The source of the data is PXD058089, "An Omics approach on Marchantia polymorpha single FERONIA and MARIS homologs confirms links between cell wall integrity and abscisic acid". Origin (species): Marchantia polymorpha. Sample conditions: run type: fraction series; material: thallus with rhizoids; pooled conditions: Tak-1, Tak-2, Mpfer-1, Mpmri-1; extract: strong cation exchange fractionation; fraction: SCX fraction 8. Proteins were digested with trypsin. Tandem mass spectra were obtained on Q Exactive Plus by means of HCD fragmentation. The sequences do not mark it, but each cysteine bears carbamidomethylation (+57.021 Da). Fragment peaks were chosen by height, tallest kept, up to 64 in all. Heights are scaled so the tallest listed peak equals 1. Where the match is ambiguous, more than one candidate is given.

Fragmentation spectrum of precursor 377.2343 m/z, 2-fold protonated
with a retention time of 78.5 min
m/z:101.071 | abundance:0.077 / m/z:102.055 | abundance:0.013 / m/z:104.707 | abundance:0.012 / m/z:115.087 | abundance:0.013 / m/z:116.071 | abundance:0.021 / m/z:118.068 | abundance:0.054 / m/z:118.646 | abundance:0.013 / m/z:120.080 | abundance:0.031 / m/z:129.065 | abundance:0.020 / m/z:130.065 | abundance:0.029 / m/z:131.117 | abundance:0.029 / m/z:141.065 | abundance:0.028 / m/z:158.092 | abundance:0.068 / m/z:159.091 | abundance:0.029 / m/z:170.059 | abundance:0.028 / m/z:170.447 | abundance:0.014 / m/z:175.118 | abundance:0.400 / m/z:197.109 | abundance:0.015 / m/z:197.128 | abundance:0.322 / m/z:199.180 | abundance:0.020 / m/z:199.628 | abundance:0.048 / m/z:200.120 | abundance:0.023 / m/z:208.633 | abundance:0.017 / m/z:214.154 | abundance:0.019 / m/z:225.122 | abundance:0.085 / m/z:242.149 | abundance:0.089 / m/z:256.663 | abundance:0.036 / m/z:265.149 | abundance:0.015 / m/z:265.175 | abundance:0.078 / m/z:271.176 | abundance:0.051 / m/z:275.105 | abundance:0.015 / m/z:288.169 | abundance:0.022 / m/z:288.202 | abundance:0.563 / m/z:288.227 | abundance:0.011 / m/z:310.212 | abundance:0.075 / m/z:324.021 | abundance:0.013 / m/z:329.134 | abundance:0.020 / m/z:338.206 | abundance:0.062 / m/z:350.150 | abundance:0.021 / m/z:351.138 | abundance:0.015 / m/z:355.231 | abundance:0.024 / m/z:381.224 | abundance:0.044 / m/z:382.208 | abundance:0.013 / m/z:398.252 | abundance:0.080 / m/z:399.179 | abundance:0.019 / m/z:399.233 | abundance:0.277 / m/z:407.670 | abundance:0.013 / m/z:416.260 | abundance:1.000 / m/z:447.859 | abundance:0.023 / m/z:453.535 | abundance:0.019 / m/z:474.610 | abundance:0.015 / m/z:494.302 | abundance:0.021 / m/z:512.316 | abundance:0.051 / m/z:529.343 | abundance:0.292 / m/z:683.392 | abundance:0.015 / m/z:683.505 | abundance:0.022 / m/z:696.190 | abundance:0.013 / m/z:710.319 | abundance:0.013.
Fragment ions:
- 101.071: immonium Q
- 129.065: int. AG
- 158.092: y(1)-NH3
- 175.118: y(1)
- 197.128: a(2)
- 200.120: y(4)-NH3^2
- 208.633: y(4)^2
- 225.122: b(2)
- 242.149: int. LAG
- 256.663: y(5)-NH3^2
- 265.175: y(5)^2
- 271.176: y(2)-NH3
- 288.202: y(2)
- 310.212: a(3)
- 338.206: b(3)
- 355.231: int. LLAG
- 398.252: y(4)-H2O
- 399.233: y(4)-NH3
- 416.260: y(4)
- 512.316: y(5)-NH3
- 529.343: y(5)
Putative peptide: (pyro)-QLLAGIR (0.85)
Modified residues: cyclisation to pyroglutamate on the N-terminus
Elemental formula: C34H60N10O9
Calculated monoisotopic mass: 752.4545 Da
Precursor mass error: -0.6 ppm
Share of listed intensity explained: 83%
Bonds covered: 4 of 6
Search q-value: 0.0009
Neutral mass: 752.454 Da
Order not fixed by the main ion series: Q1-L2, A4-G5